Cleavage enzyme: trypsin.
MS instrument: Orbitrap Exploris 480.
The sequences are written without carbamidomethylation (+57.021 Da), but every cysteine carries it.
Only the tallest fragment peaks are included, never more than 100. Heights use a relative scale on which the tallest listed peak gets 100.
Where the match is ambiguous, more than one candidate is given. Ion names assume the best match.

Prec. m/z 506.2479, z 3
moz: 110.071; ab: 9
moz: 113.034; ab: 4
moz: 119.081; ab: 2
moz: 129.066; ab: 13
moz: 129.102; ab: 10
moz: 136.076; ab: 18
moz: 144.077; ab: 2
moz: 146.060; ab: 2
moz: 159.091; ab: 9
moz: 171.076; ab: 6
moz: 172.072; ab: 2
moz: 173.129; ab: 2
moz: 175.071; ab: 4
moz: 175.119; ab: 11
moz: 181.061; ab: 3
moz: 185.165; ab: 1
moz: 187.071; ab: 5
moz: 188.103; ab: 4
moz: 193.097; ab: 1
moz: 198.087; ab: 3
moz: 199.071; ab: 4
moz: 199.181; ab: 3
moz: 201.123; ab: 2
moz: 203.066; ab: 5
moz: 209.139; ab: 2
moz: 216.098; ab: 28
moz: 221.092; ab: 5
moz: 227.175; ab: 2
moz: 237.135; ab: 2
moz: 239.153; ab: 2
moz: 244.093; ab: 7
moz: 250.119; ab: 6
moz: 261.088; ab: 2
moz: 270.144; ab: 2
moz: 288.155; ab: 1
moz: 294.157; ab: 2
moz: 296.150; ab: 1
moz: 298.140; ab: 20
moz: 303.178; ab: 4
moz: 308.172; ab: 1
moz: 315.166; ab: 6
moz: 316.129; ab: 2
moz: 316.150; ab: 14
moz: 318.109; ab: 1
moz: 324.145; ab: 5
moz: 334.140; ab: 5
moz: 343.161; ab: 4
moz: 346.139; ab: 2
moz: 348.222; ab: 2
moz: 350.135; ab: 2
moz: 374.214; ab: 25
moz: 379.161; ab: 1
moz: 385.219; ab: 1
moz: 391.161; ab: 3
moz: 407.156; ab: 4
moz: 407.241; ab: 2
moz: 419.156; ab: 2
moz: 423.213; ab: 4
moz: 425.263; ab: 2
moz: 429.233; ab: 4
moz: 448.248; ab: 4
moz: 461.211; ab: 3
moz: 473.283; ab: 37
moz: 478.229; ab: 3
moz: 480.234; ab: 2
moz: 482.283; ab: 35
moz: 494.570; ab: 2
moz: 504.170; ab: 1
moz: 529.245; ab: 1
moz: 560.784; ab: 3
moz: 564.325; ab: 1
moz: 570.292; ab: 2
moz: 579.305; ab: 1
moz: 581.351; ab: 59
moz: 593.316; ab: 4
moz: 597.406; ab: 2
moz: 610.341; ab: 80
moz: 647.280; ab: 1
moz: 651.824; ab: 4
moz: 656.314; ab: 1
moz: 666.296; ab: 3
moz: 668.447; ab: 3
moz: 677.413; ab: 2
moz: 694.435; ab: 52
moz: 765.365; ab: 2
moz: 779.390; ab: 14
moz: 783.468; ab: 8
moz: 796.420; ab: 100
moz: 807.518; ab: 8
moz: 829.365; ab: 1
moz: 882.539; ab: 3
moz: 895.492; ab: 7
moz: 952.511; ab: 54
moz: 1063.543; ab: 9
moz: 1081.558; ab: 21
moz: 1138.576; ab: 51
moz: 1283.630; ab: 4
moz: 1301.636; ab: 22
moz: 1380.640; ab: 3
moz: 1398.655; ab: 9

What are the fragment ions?
175.119 y_1 | 303.178 y_2 | 374.214 y_3 | 473.283 y_4 | 610.341 y_5 | 796.420 y_6 | 895.492 y_7 | 448.248 y_7++ | 952.511 y_8 | 1081.558 y_9 | 1138.576 y_10 | 1301.636 y_11 | 216.098 b_2 | 379.161 b_3 | 593.316 y_5-NH3 | 779.390 y_6-NH3 | 1063.543 y_9-H2O | 560.784 y_10-H2O++ | 1283.630 y_11-H2O | 1398.655 y_12-NH3 | 198.087 b_2-H2O | 199.071 b_2-NH3 | 419.156 b_4-NH3 | 188.103 a_2 | 187.071 int. GE | 193.097 int. YG-CO | 209.139 int. HV-CO | 221.092 int. YG | 237.135 int. HV | 244.093 int. GEG | 296.150 int. WH-CO | 308.172 int. HVA | 324.145 int. WH | 343.161 int. GEGV | 350.135 int. YGE | 407.156 int. YGEG | 423.213 int. VWH | 480.234 int. GVWH | 110.071 Imm-H | 136.076 Imm-Y | 159.091 Imm-W

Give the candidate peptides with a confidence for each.
TNYGEGVWHVAQR 99%

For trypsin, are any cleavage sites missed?
It has none.